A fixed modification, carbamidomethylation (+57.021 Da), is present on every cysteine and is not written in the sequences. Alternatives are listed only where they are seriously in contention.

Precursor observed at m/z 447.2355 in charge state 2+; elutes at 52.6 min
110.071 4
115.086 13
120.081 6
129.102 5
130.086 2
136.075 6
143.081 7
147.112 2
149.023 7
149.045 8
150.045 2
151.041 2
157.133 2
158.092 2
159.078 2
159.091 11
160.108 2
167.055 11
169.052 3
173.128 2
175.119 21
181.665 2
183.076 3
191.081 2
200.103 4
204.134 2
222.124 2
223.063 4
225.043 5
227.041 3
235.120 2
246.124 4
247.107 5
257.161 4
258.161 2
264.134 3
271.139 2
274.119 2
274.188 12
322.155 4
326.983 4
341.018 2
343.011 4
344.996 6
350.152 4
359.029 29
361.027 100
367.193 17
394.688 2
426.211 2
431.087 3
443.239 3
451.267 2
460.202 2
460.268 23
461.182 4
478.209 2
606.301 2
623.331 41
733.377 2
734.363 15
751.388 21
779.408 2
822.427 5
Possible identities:
1) AAQYWVR | very strong, 99%
Modified residues: none
Chemical formula: C42H60N12O10
Monoisotopic mass: 892.4555 Da
Precursor mass error: +1.0 ppm
Share of listed intensity explained: 40%
Cleavages seen: 6 of 6
Protein match: Probable membrane protein (Rv2799, I6XFB7)
Location: 145-151
Species: Mycobacterium tuberculosis
Residues whose order the peaks leave open: none
Peak labels: 115.086 a_2; 136.075 immonium Y; 143.081 b_2; 158.092 y_1-NH3; 159.091 immonium W; 175.119 y_1; 257.161 y_2-NH3; 271.139 b_3; 274.188 y_2; 443.239 y_3-NH3; 460.268 y_3; 478.209 internal QYW; 606.301 y_4-NH3; 623.331 y_4; 734.363 y_5-NH3; 751.388 y_5; 822.427 y_6

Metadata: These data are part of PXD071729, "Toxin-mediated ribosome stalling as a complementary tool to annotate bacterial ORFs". The sample was sourced from Mycobacterium tuberculosis H37Rv. Protein digestion was performed with trypsin. Recorded on Orbitrap Eclipse.